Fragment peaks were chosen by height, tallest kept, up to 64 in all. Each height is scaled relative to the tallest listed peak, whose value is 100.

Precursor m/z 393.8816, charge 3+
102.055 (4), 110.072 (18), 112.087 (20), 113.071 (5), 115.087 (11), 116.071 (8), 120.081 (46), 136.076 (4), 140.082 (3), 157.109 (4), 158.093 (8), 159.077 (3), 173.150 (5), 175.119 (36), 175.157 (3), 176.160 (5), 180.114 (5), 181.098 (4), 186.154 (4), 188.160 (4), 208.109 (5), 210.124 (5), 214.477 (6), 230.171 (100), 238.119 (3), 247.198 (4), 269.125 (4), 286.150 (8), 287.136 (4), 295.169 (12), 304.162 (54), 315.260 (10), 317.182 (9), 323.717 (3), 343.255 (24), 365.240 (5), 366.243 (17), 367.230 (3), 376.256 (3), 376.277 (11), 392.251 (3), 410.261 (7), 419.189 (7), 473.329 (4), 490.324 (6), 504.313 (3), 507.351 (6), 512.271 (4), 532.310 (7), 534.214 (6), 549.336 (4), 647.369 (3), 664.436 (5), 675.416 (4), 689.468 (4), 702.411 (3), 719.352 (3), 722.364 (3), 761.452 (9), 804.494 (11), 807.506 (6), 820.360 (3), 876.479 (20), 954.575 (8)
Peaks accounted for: 102.055 (immonium E), 112.087 (immonium R-NH3), 120.081 (immonium F), 157.109 (y1-H2O), 158.093 (y1-NH3), 175.119 (y1), 230.171 (intact tag), 286.150 (y2-H2O), 287.136 (y2-NH3), 304.162 (y2), 315.260 (a1), 323.717 (b3 2+), 343.255 (b1), 419.189 (y3), 490.324 (b2), 534.214 (y4), 761.452 (b4), 820.360 (y6-NH3), 876.479 (b5)
Top candidate: (tmt)-LFRDDER
Certainty: 99%
Elemental formula: C48[13C]4H83N14[15N]O16; Monoisotopic mass: 1178.6247 Da; Share of listed intensity explained: 59%; Protein's organism: Homo sapiens; Measured neutral mass: 1178.623 Da

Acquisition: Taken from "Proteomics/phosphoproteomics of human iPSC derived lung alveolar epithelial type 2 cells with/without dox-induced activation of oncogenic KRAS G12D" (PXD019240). Derived from Homo sapiens. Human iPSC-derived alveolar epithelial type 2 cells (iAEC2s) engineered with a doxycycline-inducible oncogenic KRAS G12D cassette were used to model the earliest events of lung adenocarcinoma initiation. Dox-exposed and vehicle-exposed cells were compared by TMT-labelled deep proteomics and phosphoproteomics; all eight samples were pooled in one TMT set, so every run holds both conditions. Conditions of this sample: strain: iPSC line with NKX2-1 GFP and SFTPC tdTomato reporters; material: iPSC-derived alveolar epithelial type 2 cells; genotype: doxycycline-inducible KRAS G12D in AAVS1; extract: whole proteome; tmt mix: doxycycline vs vehicle. The digestion used trypsin. Spectra from Q Exactive HF-X. Multiply charged fragments may be listed at their singly charged m/z, since the data were charge-deconvoluted.